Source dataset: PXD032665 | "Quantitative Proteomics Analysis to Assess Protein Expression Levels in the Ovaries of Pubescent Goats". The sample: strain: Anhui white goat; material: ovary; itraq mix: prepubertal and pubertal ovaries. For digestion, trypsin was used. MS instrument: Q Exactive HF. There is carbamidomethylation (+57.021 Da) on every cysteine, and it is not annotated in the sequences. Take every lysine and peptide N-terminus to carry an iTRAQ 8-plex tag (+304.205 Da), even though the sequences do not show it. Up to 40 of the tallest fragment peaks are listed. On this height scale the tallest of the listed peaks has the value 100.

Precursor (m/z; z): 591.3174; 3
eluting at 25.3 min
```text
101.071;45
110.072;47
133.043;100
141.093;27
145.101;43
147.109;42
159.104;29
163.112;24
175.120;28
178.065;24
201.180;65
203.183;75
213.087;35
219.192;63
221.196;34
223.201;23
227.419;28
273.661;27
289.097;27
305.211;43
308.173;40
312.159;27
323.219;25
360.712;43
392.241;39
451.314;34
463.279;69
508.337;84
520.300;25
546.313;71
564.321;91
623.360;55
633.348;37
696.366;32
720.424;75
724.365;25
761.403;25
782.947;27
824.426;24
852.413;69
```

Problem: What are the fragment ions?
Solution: y(1) = 451.314 | y(2) = 508.337 | y(3) = 623.360 | y(4) = 720.424 | y(4)^2 = 360.712 | b(1) = 392.241 | b(2) = 463.279 | b(3) = 564.321 | b(4) = 724.365 | b(5) = 852.413 | b(3)-H2O = 546.313 | a(4) = 696.366 | immonium Q = 101.071 | immonium C(cam) = 133.043 | intact tag = 305.211

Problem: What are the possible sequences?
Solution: {"SATCQVTPDGK": "firm"}

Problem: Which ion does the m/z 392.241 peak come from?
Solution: m/z 392.241 represents b(1), namely the first residue (S), charge 1+.

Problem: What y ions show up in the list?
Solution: y1, y2, y3 and y4.

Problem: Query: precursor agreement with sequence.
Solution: The deviation from the calculated m/z of 591.3205 is -5.2 ppm.